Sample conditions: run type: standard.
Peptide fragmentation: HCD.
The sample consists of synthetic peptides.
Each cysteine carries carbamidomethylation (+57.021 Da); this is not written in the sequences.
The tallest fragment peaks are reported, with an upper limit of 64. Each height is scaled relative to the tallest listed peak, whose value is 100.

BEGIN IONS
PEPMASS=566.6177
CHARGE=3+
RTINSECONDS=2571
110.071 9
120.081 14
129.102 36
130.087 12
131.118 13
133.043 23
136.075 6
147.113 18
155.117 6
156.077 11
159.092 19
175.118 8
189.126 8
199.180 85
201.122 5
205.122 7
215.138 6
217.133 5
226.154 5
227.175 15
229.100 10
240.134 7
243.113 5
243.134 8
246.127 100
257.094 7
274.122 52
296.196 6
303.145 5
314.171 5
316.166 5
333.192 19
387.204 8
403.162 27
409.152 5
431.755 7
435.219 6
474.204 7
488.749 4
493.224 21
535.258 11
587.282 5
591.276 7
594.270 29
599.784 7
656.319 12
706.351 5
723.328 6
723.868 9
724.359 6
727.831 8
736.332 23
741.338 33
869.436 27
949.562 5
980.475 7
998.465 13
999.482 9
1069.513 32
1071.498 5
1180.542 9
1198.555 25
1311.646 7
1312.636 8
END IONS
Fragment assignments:
147.113,y1 +K
333.192,y2 +W
493.224,y3 +C
594.270,y4 +T
741.338,y5 +F
869.436,y6 +K
435.219,y6^2
998.465,y7 +E
1069.513,y8 +A
535.258,y8^2
1198.555,y9 +E
599.784,y9^2
1311.646,y10 +L
656.319,y10^2
736.332,y11^2 +C
227.175,b2 +LL
387.204,b3 +C
129.102,y1-H2O
130.087,y1-NH3
316.166,y2-NH3
723.328,y5-H2O
980.475,y7-H2O
1180.542,y9-H2O
591.276,y9-NH3^2
727.831,y11-NH3^2
199.180,a2
215.138,int(LE-CO)
243.134,int(LE)
246.127,int(LC-CO)
274.122,int(LC)
314.171,int(LEA)
403.162,int(CLE)
409.152,int(FTC)
474.204,int(CLEA)
120.081,imm F
133.043,imm C(cam)
159.092,imm W
Best hit: LLCLEAEKFTCWK
Probability: 99%
Formula: C77H120N18O21S2
Calculated monoisotopic mass: 1696.8317 Da
Cleavages seen: 11 of 12